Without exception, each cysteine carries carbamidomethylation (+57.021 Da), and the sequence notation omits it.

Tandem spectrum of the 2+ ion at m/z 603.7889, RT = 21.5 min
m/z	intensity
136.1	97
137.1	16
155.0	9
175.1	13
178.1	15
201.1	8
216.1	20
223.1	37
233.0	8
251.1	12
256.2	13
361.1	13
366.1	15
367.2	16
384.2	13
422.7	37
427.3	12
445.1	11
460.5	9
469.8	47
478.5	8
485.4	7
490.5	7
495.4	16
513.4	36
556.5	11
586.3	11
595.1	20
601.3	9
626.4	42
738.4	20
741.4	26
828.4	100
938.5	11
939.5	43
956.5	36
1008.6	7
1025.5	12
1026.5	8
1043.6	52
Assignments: 155.0 y1, 256.2 y2, 384.2 y3, 513.4 y4, 626.4 y5, 741.4 y6, 828.4 y7, 956.5 y8, 1043.6 y9, 251.1 b2, 367.2 y3-17, 495.4 y4-18, 938.5 y8-18, 939.5 y8-17, 1025.5 y9-18, 233.0 b2-18, 361.1 b3-18, 223.1 a2, 595.1 prec-18^2
Proposed peptides:
- YSQSDLEQTK(+8.01) | confident, 99%
PTMs: a heavy SILAC label on K10
Theoretical neutral mass: 1205.5655 Da
Precursor error: -1.9 ppm
Backbone bonds with an ion: 9 of 9
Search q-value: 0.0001
Protein match: Structural maintenance of chromosomes protein 1A (SMC1A, Q14683)
Position in protein: 714-723
Taxon: Homo sapiens
Precursor neutral mass: 1205.563 Da

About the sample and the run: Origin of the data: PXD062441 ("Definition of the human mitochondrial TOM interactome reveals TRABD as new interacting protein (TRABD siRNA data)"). Organism of origin: Homo sapiens. Recorded for this sample: strain: HEK293 Flp-In T-REx; material: whole cell lysate; medium: SILAC DMEM high glucose with 10% dialyzed FBS; time: 72 h after siRNA transfection; silac mix: TRABD siRNA versus non-targeting siRNA. Peptides were generated by digestion with trypsin. Instrument: Orbitrap Ascend, HCD. Expect fragment mass errors of up to 0.5 m/z.